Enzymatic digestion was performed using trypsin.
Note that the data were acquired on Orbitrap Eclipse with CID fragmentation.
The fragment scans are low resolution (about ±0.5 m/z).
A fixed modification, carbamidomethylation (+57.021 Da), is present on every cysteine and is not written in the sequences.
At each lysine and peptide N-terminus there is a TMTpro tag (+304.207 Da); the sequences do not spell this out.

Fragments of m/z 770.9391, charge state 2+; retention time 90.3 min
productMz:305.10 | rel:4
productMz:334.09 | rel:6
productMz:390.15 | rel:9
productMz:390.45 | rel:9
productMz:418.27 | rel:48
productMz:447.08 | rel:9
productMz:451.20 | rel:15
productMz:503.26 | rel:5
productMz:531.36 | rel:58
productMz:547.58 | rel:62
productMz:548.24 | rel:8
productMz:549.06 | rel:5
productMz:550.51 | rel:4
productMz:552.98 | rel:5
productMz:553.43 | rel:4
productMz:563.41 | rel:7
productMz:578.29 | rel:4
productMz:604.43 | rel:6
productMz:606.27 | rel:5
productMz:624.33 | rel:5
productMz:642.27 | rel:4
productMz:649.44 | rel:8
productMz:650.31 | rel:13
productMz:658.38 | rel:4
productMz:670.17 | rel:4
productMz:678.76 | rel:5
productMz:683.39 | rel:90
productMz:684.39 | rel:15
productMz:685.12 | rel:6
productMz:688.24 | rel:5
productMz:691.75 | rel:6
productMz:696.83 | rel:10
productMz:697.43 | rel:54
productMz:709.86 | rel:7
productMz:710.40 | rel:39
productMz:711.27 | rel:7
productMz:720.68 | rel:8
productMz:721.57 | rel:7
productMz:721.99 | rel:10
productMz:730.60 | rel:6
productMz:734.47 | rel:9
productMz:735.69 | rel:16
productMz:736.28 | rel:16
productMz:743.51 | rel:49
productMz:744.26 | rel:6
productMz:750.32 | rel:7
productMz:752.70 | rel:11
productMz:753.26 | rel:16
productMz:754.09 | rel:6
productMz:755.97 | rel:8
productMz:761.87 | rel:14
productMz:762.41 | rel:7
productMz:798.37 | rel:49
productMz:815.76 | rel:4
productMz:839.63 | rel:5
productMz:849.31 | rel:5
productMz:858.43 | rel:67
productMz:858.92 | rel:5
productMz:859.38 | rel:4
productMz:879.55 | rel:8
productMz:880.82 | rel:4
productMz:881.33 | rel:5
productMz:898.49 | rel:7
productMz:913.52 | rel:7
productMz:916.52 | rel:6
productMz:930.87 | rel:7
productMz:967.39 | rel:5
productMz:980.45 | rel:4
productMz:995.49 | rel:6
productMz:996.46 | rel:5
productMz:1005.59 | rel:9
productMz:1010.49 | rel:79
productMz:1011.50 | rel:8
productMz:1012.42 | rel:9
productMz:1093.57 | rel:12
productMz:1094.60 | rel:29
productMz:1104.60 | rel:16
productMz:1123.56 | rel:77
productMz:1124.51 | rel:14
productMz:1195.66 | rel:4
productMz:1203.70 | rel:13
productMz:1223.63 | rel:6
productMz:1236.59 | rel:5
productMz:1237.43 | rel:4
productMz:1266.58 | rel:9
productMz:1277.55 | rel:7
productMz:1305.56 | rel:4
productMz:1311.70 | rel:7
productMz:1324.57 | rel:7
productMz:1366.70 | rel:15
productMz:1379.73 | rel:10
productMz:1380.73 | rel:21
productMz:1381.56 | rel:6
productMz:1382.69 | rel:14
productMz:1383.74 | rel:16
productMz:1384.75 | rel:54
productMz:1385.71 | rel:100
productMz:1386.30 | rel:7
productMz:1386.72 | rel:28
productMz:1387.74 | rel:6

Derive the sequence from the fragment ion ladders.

The precursor has m/z 770.9391 and charge 2+, which gives a neutral mass of 1539.864 Da.

y ladder, starting at 19.018 for water plus a proton, read from the C-terminus:
y? 683.39: +664.37 = an unread stretch
y? 798.37: +114.98 = D
y? 913.52: +115.15 = D
y? 1010.49: +96.97 = P
y? 1123.56: +113.07 = L/I
From: last y ion; to: whole peptide (MH+); difference: 417.31 = L/I with the terminal +304.21

b ladder (N-terminus first), start = proton (1.007):
b1 418.27: +417.26 = L/I with the terminal +304.21
b2 531.36: +113.09 = L/I
b4 743.51: +212.15 = a gap that could be D + P, or L/I + V
b5 858.43: +114.92 = D
b6 1005.59: +147.16 = F
b7 1104.60: +99.01 = V
b8 1203.70: +99.10 = V
b9 1366.70: +163.00 = Y
The gap from the last b ion to the whole peptide (MH+, less water) is 156.16, which corresponds to R

The peptide in the match is ILPDDFVVYR, at 1539.862 Da by calculation. The mass differences alone cannot distinguish L from I.

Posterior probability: 0.99
Peak annotations: {"y5": 683.39, "y8": 1010.49, "y9": 1123.56, "b5": 858.43, "b2": 531.36, "b4": 743.51, "y6": 798.37, "b1": 418.27, "b7": 1104.60, "y5 M+1": 684.39, "b9": 1366.70, "precursor-H2O++": 761.87, "y9 M+1": 1124.51, "b8": 1203.70, "a1": 390.15, "b6": 1005.59, "y8 M+1": 1011.50, "y7": 913.52}